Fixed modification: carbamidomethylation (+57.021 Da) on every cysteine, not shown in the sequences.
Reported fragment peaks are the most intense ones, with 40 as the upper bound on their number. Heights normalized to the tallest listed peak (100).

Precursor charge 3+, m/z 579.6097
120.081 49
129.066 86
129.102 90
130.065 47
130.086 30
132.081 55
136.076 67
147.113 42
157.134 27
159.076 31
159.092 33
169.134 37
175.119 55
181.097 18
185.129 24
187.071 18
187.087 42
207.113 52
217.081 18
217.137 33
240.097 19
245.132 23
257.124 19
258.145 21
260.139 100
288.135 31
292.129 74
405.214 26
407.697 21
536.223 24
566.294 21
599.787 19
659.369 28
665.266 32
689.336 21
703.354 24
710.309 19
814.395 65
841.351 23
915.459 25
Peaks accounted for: 147.113 [y1], 566.294 [y4], 703.354 [y5], 288.135 [b2], 129.102 [y1-H2O], 130.086 [y1-NH3], 258.145 [y2-NH3], 814.395 [y6-NH3], 407.697 [y6-NH3^2], 599.787 [y9-NH3^2], 260.139 [a2], 120.081 [immonium F], 136.076 [immonium Y], 159.092 [immonium W]
Peptide candidates:
1) TWSFQQQQHYQQK	0.90
Mods: none
Calculated mass: 1735.8067 Da
Explained intensity: 41%
Bond coverage: 4 of 12
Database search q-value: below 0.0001
Species: Echinococcus multilocularis
Measured neutral mass: 1735.807 Da
Residues the ladder does not order: T1-W2, S3-Q8, Y10-Q12

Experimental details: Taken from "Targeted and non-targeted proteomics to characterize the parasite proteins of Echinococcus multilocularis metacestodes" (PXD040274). Sample origin: Echinococcus multilocularis. Sample details: material: metacestode vesicle tissue; method: nanoLC C18, Q Exactive, data-dependent label-free. Digestion of the proteins employed trypsin. Acquired with HCD fragmentation.